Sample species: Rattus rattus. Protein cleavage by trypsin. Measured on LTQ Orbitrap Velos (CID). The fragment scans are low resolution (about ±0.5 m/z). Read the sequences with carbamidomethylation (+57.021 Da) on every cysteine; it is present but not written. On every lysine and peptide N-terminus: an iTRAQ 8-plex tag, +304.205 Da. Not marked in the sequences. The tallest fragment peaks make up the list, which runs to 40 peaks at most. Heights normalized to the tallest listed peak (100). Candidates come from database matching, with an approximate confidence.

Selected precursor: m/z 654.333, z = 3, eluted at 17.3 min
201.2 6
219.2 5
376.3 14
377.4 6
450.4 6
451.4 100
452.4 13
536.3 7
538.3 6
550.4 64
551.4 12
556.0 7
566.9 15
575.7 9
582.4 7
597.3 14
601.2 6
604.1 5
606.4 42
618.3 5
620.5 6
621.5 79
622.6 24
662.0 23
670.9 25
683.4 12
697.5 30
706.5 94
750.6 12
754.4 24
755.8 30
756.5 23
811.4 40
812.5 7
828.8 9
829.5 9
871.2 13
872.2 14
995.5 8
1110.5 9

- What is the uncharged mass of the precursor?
  Neutral mass: 1959.977 Da; formula: (m/z − 1.00728) × 3.

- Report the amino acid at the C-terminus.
  Lysine [K].

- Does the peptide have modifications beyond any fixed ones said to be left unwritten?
  Yes; oxidation on M3.

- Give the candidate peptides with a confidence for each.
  {"ACM[Oxidation]AGPSDTEAVK": 0.99}

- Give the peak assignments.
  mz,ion
376.3,b(1)
451.4,y(1)
452.4,y(1) isotope
536.3,b(2)
550.4,y(2)
551.4,y(2) isotope
556.0,b(8)++
566.9,y(8)-H2O++
575.7,y(8)++
597.3,b(9)-H2O++
606.4,b(9)++
621.5,y(3)
622.6,y(3) isotope
662.0,b(10)-H2O++
670.9,b(10)++
683.4,b(3)
697.5,b(11)-H2O++
706.5,b(11)++
750.6,y(4)
754.4,b(4)
755.8,b(12)++
811.4,b(5)
812.5,b(5) isotope
995.5,b(7)
1110.5,b(8)

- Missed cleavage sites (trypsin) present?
  None were missed.

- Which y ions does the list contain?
  y1, y2, y3, y4 and y8.

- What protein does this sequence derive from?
  Kinectin 1 (Ktn1, A0A8I6A4W2, Rattus norvegicus), residues 1078 to 1090.

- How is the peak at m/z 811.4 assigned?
  m/z 811.4, ion b(5), the first 5 residues (ACMAG), charge 1+.